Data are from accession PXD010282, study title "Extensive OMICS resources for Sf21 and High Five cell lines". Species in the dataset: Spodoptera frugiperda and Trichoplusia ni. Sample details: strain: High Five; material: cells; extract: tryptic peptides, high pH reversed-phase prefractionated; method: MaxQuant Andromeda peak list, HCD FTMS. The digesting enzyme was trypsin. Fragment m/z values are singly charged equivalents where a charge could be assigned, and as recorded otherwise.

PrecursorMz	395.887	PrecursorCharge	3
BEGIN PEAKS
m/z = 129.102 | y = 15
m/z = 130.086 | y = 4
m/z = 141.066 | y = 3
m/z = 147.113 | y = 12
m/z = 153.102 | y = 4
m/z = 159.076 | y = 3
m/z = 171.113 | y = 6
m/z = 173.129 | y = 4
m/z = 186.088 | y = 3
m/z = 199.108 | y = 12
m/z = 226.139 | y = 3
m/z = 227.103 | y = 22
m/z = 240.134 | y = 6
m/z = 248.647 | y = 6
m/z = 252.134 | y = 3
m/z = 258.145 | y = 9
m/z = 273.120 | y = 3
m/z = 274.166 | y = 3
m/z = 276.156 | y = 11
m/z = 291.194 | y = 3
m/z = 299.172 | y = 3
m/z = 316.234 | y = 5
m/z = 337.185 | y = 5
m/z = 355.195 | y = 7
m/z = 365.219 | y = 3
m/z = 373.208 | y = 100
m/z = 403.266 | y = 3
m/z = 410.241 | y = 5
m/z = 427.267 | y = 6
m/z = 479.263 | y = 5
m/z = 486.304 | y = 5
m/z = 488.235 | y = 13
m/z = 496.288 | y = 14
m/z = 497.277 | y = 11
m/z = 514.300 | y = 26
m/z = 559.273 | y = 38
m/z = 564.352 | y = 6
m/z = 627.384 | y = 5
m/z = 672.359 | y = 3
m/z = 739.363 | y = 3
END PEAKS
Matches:
1) KLGQSLADPEK 99%
PTMs: none
Formula: C51H88N14O18
Monoisotopic mass: 1184.6401 Da
Matched intensity: 85%
Bond coverage: 7 of 10
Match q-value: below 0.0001
Taxon: Trichoplusia ni
Precursor neutral mass: 1184.639 Da
Fragment annotation:
- 129.10: y_1-H2O
- 130.09: y_1-NH3
- 147.11: y_1
- 171.11: int LG
- 186.09: int GQ
- 199.11: int PE-CO
- 227.10: int PE
- 248.65: b_5-H2O++
- 258.15: y_2-H2O
- 273.12: int GQS
- 276.16: y_2
- 299.17: int LGQ
- 355.20: y_3-H2O
- 373.21: y_3
- 410.24: b_4-NH3
- 427.27: b_4
- 486.30: a_5
- 488.24: y_4
- 496.29: b_5-H2O
- 497.28: b_5-NH3
- 514.30: b_5
- 559.27: y_5
- 627.38: b_6
- 672.36: y_6